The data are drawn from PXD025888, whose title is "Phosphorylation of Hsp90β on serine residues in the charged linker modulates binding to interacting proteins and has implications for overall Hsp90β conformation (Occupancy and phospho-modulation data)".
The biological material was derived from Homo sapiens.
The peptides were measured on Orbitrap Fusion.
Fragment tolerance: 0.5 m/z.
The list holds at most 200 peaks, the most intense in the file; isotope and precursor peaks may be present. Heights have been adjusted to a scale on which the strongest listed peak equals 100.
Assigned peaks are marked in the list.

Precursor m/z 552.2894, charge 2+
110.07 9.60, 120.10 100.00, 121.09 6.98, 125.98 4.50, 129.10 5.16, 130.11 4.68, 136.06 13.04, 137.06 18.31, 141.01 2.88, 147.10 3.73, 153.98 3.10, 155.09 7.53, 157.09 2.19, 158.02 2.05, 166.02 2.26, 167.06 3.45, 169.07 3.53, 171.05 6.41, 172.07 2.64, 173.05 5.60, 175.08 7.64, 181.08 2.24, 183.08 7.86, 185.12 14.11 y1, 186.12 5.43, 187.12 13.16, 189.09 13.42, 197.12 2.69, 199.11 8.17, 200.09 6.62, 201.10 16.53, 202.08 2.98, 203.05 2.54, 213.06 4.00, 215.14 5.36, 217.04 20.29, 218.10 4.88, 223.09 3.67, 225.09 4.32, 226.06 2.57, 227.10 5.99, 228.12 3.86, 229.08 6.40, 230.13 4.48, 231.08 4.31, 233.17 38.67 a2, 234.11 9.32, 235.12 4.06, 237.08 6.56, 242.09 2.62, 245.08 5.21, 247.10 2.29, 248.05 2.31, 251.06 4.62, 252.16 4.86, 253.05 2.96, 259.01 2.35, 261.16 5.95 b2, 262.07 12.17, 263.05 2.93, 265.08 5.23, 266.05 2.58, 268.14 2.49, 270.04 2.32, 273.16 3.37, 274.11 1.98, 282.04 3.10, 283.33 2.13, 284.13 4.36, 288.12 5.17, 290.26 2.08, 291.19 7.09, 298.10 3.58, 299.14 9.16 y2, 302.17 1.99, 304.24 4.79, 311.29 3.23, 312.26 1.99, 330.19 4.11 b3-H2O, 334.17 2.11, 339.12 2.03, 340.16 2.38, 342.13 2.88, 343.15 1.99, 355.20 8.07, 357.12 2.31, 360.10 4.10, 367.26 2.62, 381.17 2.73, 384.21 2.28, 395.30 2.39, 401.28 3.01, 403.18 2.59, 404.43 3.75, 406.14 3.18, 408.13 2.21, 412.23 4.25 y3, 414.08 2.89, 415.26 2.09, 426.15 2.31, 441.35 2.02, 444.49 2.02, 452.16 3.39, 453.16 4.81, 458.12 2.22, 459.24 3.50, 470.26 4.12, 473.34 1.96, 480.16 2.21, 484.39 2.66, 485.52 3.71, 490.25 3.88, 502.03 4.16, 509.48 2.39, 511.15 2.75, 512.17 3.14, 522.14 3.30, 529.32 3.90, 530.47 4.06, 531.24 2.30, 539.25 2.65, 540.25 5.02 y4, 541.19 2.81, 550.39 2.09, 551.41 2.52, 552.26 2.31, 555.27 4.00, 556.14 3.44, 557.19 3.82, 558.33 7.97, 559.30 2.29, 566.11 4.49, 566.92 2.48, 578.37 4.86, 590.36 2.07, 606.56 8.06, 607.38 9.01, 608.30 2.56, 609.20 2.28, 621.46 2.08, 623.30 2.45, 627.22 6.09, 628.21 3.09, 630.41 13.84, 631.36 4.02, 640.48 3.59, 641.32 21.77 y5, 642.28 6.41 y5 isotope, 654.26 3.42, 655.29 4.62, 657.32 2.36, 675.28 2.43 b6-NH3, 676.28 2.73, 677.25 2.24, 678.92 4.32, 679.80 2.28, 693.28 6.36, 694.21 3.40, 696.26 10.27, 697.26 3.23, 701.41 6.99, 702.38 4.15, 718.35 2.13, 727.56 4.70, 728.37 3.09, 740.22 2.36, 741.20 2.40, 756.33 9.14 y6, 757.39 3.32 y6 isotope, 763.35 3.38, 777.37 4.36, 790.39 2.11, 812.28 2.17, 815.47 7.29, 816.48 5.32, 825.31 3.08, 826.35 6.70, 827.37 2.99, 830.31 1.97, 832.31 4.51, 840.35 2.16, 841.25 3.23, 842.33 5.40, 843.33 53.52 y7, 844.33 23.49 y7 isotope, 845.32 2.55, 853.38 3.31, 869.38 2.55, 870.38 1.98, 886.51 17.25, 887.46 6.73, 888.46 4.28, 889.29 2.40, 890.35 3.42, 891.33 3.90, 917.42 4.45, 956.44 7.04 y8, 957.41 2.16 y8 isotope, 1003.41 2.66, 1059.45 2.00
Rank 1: FLSDTQLNR(+10) - 0.99
Formula: C41[13C]6H76N10[15N]4O16
Monoisotopic mass: 1102.5646 Da
Bond coverage: 8 of 8
From protein: GATOR2 complex protein MIOS (MIOS, Q9NXC5)
Observed mass: 1102.564 Da